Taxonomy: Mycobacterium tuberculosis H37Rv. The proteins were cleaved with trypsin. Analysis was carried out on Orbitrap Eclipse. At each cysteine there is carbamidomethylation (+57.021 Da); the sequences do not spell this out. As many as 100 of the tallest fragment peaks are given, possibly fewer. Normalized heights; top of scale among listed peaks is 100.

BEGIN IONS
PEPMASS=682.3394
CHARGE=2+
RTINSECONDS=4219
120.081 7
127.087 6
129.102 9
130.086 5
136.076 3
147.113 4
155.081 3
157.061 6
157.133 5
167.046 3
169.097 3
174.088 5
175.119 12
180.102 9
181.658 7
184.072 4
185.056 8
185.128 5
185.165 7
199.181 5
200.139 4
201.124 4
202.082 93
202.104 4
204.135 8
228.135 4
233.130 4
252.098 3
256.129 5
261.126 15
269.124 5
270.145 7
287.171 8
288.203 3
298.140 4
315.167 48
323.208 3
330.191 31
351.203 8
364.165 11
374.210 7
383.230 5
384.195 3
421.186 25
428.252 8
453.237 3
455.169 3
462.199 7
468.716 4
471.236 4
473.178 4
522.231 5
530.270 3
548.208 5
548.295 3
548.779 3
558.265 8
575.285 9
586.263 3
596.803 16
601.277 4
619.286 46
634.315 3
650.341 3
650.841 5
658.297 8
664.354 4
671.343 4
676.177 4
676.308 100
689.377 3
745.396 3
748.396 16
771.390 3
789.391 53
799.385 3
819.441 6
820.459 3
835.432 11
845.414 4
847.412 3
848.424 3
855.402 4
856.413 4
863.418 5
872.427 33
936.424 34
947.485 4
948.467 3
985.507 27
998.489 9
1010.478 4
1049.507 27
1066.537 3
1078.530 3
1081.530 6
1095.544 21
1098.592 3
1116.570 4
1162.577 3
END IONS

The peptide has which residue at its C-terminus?
That is lysine (K).

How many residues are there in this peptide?
Residue count: 13.

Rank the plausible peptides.
SNILM(ox)LGPTGCGK [secure]

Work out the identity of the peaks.
* 127.087 = internal GP-CO
* 129.102 = y1-H2O
* 130.086 = y1-NH3
* 147.113 = y1
* 155.081 = internal GP
* 174.088 = a2
* 184.072 = b2-H2O
* 185.056 = b2-NH3
* 200.139 = internal NI-CO
* 202.082 = b2
* 204.135 = y2
* 228.135 = internal NI
* 233.130 = internal LM(ox)-CO
* 256.129 = internal GPT
* 261.126 = internal LM(ox)
* 287.171 = a3
* 298.140 = b3-NH3
* 315.167 = b3
* 364.165 = y3
* 374.210 = internal ILM(ox)
* 421.186 = y4
* 428.252 = b4
* 468.716 = y9 2+
* 473.178 = internal PTGCG
* 522.231 = y5
* 558.265 = b5-NH3
* 575.285 = b5
* 601.277 = y6-H2O
* 619.286 = y6
* 650.341 = p-CH4SO 2+
* 650.841 = p-CH4SO 2+ isotope
* 658.297 = y7-H2O
* 671.343 = b6-NH3
* 676.308 = y7
* 745.396 = b7
* 771.390 = y8-H2O
* 789.391 = y8
* 872.427 = y9-CH4SO
* 936.424 = y9
* 985.507 = y10-CH4SO
* 1049.507 = y10
* 1098.592 = y11-CH4SO

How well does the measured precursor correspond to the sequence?
The calculated m/z is 682.3391, so the error is +0.5 ppm.

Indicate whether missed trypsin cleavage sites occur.
None.